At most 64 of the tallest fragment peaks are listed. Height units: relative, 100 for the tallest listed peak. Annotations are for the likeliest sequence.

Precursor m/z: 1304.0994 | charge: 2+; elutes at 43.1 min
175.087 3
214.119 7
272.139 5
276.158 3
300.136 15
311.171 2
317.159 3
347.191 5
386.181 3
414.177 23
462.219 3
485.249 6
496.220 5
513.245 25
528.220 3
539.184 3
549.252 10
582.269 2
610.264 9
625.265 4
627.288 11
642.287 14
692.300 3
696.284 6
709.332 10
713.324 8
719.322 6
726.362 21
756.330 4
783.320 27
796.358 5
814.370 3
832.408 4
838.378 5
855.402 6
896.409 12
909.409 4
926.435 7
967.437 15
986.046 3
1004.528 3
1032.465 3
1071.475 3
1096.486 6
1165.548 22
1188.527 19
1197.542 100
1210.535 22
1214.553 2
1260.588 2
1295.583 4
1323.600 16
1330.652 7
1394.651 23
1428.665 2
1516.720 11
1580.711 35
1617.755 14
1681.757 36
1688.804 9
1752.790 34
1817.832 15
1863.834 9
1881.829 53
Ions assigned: 214.119 b(2) | 272.139 internal PW[Oxidation]-CO | 276.158 y(2) | 300.136 internal PW[Oxidation] | 311.171 b(3) | 347.191 y(3) | 414.177 internal NPW[Oxidation] | 462.219 y(4) | 485.249 a(4) | 496.220 b(4)-NH3 | 513.245 b(4) | 528.220 internal NPW[Oxidation]N | 549.252 y(5) | 610.264 b(5)-NH3 | 627.288 b(5) | 642.287 internal PW[Oxidation]NVE | 696.284 y(6) | 709.332 b(6)-NH3 | 713.324 internal PW[Oxidation]NVEA | 719.322 y(7)-CH4SO | 726.362 b(6) | 783.320 y(7) | 832.408 y(8)-CH4SO | 838.378 b(7)-NH3 | 855.402 b(7) | 896.409 y(8) | 909.409 b(8)-NH3 | 926.435 b(8) | 967.437 y(9) | 1096.486 y(10) | 1165.548 y(22)-CH4SO^2 | 1188.527 y(22)-H2O^2 | 1197.542 y(22)^2 | 1210.535 y(11) | 1295.583 parent-NH3^2 | 1323.600 y(12) | 1330.652 y(13)-CH4SO | 1394.651 y(13) | 1516.720 y(15)-CH4SO | 1580.711 y(15) | 1617.755 y(16)-CH4SO | 1681.757 y(16) | 1688.804 y(17)-CH4SO | 1752.790 y(17) | 1817.832 y(18)-CH4SO | 1863.834 y(18)-H2O | 1881.829 y(18)
Leading candidate: VNPW[Oxidation]NVEATGEALNEALSM[Oxidation]SDAEK
Conf.: 0.75
Observed mass: 2606.184 Da

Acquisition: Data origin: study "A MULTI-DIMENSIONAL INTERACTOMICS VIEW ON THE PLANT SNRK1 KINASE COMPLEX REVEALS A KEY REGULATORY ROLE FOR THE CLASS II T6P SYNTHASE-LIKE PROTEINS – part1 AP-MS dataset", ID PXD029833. Sample: Arabidopsis thaliana. Digestion was done with trypsin.